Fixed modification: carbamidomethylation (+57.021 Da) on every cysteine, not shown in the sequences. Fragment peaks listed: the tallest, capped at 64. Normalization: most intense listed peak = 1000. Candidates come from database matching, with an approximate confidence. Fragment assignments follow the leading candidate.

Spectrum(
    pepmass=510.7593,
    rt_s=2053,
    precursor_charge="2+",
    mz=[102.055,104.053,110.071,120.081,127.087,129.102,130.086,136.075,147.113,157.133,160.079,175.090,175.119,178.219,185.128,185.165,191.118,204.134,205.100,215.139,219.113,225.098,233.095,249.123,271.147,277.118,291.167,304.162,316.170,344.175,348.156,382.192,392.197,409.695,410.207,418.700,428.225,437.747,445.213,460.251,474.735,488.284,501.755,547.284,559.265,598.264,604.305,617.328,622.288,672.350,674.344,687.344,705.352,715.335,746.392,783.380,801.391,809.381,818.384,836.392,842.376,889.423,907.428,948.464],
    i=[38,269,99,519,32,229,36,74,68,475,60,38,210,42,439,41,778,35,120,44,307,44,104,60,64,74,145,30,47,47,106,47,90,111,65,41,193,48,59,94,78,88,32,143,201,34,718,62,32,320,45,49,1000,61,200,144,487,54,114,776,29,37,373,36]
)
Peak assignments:
- y1, 175.119
- y4, 460.251
- y5, 547.284
- y6, 604.305
- y7, 705.352
- y8, 836.392
- y8^2, 418.700
- y9, 907.428
- b2, 185.128
- b3, 316.170
- y7-H2O, 687.344
- y7-H2O^2, 344.175
- y8-H2O, 818.384
- y8-H2O^2, 409.695
- y9-H2O, 889.423
- y9-H2O^2, 445.213
- a2, 157.133
- precursor-H2O^2, 501.755
- MT-CO internal, 205.100
- MT internal, 233.095
- immonium M, 104.053
Likeliest peptide: LAMTGSGIDR (almost certain, 99%)
Modified residues: none | Calculated mass: 1019.5070 Da | Mass error: -2.9 ppm | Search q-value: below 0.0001 | Taxon: Homo sapiens | Neutral mass: 1019.504 Da | Order not shown by the fragments: G7-D9
Likely interfering peptide: AFELMHSGK, charge 2, m/z 510.25; its peaks: y1 147.113, y2 204.134, b2 219.113, y3 291.167, b3 348.156, y4 428.225, y5 559.265, y6 672.350, y7 801.391, y8 948.464

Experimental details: The sample material stems from Homo sapiens. The proteins had been digested by trypsin. Analysis was carried out on Orbitrap Fusion Lumos.